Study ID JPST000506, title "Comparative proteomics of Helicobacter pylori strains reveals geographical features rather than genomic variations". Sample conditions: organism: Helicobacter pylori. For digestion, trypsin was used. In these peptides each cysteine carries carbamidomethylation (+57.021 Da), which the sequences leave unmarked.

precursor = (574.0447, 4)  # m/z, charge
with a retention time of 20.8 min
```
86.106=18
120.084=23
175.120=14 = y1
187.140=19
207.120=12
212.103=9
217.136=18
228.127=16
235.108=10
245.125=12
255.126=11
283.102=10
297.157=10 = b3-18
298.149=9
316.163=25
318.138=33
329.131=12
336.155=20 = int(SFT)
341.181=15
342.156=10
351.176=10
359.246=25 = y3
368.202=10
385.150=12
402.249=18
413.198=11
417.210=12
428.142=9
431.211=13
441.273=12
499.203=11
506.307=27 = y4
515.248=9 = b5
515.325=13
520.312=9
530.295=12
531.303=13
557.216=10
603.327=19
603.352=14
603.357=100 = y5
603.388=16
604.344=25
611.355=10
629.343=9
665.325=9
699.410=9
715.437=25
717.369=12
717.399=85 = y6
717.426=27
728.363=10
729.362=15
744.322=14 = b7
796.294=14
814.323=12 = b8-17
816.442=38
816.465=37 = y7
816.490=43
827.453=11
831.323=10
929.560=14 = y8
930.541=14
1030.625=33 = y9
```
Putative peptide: LNSAEDNSVVSFTLVNPFALR (prob. 0.99)
Mods: none | Calculated monoisotopic mass: 2292.1750 Da | Precursor mass error: -11.0 ppm | Matched intensity: 34% | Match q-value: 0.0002 | Organism: Helicobacter pylori | Precursor neutral mass: 2292.150 Da | Order not fixed by the main ion series: L1-E5, D6-N7, S8-F12, A19-L20